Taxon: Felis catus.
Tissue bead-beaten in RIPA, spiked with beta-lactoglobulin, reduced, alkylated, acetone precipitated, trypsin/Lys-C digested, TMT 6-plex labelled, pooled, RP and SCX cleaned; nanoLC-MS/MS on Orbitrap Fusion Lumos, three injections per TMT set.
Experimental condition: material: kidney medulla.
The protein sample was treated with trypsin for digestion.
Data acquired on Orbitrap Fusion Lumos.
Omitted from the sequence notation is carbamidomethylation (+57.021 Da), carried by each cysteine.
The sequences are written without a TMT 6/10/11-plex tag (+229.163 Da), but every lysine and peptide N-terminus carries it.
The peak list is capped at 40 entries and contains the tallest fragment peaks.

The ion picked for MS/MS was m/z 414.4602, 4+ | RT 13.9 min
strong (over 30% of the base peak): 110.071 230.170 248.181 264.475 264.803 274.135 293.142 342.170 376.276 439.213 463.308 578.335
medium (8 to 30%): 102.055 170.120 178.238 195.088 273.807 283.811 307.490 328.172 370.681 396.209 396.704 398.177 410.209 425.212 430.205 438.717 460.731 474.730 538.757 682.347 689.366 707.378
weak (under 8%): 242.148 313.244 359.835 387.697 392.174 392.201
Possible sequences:
1. HGN(deam)SGHGAEDSK, 0.50
Precursor neutral mass: 1653.812 Da
Explained peaks:
274.135 → b6+++
463.308 → y2+
376.276 → y1+
110.071 → immonium H
578.335 → y3+
293.142 → b7+++
230.170 → whole tag
439.213 → b7++
342.170 → b5++
707.378 → y4+
689.366 → y4-H2O+
102.055 → immonium E
474.730 → b8++
430.205 → y11+++
195.088 → internal GH
398.177 → b10+++
359.835 → b9+++